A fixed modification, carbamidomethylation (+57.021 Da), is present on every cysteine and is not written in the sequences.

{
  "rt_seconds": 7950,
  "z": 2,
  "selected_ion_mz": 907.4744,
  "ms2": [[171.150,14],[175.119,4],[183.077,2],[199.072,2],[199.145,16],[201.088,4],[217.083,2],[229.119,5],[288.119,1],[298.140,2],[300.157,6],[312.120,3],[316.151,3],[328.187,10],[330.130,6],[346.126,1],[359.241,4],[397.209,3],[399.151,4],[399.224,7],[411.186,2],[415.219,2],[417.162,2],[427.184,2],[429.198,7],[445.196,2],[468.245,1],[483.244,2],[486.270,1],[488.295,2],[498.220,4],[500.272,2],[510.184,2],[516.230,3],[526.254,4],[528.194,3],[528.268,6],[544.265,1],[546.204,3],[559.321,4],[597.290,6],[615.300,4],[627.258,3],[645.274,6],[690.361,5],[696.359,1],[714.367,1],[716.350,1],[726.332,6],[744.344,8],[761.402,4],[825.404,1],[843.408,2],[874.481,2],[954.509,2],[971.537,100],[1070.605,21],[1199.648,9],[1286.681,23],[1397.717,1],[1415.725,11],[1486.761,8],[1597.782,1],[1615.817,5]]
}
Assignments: y1 at 175.119, y3 at 359.241, y5 at 559.321, y6 at 690.361, y7 at 761.402, y8 at 874.481, y9 at 971.537, y9++ at 486.270, y10 at 1070.605, y11 at 1199.648, y12 at 1286.681, y13 at 1415.725, y14 at 1486.761, y15 at 1615.817, b2 at 199.145, b3 at 328.187, b4 at 399.224, b5 at 528.268, b6 at 615.300, b7 at 744.344, b8 at 843.408, y9-NH3 at 954.509, y13-H2O at 1397.717, y15-H2O at 1597.782, b6-H2O at 597.290, b7-H2O at 726.332, b8-H2O at 825.404, a2 at 171.150, a5 at 500.272, a7 at 716.350, internal EA-H2O at 183.077, internal ES-H2O at 199.072, internal EA at 201.088, internal ES at 217.083, internal VE at 229.119, internal AES at 288.119, internal SEV-H2O at 298.140, internal VEA at 300.157, internal EAE-H2O at 312.120, internal SEV at 316.151, internal EAE at 330.130, internal ESE at 346.126, internal EAES at 417.162, internal VEAE at 429.198, internal ESEV at 445.196
Putative IDs:
- VVEAESEVPLAMAEALR (prob. 99%)
Chemical formula: C78H132N20O27S | Intensity explained: 88% | Bond coverage: 13 of 16 | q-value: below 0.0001 | Taxon: Staphylococcus aureus | Observed mass: 1812.934 Da | Order taken from the database: A13-E14, A15-L16

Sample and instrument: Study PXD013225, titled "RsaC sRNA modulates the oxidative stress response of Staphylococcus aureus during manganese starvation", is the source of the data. The sample derives from Staphylococcus aureus. Digested with trypsin.